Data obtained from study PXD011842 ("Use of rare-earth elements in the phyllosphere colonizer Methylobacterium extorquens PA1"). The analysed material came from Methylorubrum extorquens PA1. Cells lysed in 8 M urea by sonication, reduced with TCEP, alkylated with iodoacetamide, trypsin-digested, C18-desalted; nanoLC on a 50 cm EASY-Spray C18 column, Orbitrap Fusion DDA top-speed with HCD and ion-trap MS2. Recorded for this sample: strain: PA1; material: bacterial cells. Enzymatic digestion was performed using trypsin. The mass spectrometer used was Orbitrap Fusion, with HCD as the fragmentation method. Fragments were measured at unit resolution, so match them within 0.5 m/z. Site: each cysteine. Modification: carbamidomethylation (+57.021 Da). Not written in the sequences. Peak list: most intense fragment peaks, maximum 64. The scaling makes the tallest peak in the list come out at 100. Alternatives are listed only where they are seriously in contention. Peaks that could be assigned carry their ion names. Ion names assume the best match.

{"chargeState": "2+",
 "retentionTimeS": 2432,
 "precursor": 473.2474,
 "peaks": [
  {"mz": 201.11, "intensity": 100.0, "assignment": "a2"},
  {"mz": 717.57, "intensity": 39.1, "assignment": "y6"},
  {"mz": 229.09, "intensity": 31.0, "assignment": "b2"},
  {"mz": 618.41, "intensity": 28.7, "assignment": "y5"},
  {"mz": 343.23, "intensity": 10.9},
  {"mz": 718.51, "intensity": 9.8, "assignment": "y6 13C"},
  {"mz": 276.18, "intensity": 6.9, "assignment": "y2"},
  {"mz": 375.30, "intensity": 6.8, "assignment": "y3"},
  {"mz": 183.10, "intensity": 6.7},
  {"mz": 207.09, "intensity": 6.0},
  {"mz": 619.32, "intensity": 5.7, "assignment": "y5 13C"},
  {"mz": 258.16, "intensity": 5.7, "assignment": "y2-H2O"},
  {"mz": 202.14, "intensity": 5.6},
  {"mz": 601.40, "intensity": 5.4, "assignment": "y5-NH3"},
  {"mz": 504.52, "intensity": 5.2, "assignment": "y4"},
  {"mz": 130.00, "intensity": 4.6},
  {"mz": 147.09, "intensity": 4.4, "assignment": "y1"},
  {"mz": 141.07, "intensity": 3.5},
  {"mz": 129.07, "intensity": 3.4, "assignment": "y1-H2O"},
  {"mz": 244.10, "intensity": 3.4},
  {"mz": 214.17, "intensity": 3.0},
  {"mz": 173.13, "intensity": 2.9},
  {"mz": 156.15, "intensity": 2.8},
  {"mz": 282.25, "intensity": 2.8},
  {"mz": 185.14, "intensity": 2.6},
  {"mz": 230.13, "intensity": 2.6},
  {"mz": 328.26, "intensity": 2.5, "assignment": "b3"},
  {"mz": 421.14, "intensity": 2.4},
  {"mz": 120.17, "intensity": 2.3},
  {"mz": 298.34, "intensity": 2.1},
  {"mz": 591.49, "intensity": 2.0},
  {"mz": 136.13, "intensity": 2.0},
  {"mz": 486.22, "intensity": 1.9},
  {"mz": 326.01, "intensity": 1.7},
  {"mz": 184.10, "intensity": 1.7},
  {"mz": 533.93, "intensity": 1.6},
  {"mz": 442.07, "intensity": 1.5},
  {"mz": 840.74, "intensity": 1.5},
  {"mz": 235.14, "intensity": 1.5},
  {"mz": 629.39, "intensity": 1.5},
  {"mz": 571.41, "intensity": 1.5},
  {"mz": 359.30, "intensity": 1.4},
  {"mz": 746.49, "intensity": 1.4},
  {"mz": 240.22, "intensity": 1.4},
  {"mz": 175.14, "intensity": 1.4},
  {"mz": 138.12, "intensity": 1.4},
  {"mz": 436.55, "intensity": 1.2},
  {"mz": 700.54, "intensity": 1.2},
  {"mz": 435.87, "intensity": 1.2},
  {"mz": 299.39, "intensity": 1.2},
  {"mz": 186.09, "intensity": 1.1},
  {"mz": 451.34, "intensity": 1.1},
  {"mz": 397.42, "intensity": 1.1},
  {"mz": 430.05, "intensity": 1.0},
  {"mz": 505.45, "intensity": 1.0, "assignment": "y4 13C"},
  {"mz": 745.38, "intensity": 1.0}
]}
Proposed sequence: DLVNEVEK [99%]
Molecular formula: C40H68N10O16 | Matched intensity: 72% | Bond coverage: 6 of 7 | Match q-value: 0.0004 | Source protein: Response regulator (BK022_11570, A0A1S1P663) | Organism: Methylorubrum extorquens | Order taken from the database: D1-L2